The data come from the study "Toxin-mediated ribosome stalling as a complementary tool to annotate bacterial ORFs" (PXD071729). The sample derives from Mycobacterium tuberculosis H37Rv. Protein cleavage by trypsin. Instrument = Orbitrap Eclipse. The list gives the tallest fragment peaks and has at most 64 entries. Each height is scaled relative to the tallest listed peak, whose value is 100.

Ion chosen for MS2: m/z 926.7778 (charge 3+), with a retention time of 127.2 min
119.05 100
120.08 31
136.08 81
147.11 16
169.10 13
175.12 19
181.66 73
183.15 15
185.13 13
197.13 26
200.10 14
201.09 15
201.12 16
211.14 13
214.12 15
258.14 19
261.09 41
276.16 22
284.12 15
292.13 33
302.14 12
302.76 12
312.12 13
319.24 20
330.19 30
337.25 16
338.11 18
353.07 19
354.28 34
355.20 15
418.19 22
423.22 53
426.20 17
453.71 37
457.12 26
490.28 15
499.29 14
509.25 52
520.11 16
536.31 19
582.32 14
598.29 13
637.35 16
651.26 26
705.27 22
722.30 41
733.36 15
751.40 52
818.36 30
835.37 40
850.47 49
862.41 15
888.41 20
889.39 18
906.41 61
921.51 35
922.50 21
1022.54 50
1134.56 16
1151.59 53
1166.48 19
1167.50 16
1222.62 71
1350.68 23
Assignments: 147.11 [y1], 276.16 [y2], 423.22 [y3], 536.31 [y4], 637.35 [y5], 751.40 [y6], 850.47 [y7], 921.51 [y8], 1022.54 [y9], 1151.59 [y10], 1222.62 [y11], 1350.68 [y12], 338.11 [b2], 651.26 [b5], 722.30 [b6], 835.37 [b7], 906.41 [b8], 1166.48 [b10], 258.14 [y2-H2O], 1134.56 [y10-NH3], 705.27 [b6-NH3], 818.36 [b7-NH3], 888.41 [b8-H2O], 889.39 [b8-NH3], 185.13 [int(AL)], 200.10 [int(QA)], 201.09 [int(AE)], 214.12 [int(VN)], 261.09 [int(ME)], 284.12 [int(AET-H2O)], 292.13 [int(YQ)], 302.14 [int(AET)], 120.08 [imm F], 136.08 [imm Y]
Suggested sequence: M[+15.9949]W[+3.9949]NQAALAMEVYQAETAVNTLFEK (fairly confident)
Elemental formula: C122H188N30O40S2; Calculated mass: 2777.3041 Da; Explained intensity: 59%; Cleavages seen: 18 of 23; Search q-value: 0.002; Source protein: PPE family immunomodulator PPE68 (PPE68, P9WHW9); Species: Mycobacterium tuberculosis